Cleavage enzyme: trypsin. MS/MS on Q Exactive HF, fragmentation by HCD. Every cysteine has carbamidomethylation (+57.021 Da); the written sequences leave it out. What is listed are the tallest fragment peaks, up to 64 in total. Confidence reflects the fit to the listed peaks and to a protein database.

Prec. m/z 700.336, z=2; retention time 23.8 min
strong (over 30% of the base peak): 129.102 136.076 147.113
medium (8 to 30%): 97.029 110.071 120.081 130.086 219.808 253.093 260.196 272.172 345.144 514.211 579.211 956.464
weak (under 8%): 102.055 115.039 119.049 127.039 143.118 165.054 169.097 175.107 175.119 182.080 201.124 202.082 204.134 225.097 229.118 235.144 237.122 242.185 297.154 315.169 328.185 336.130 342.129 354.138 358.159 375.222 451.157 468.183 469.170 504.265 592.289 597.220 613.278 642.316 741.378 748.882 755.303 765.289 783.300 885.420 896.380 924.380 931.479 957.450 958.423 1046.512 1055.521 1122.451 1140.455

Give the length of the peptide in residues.
The peptide is 11 residues long.

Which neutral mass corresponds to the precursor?
Applying (m/z − 1.00728) × 2 yields 1398.657 Da.

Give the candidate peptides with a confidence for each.
ESHDQWIEDIK (confidence 0.90)

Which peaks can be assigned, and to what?
102.06: a1
110.07: Imm-H
129.10: y1-18
130.09: y1-17
147.11: y1
242.19: y2-18
260.20: y2
336.13: b3-18
354.14: b3
358.16: int. IED
375.22: y3
451.16: b4-18
468.18: int. SHDQ
469.17: b4
504.27: y4
579.21: b5-18
592.29: y9(2+)
597.22: b5
755.30: a6
765.29: b6-18
783.30: b6
896.38: b7
931.48: y7
1046.51: y8
1122.45: b9-18
1140.46: b9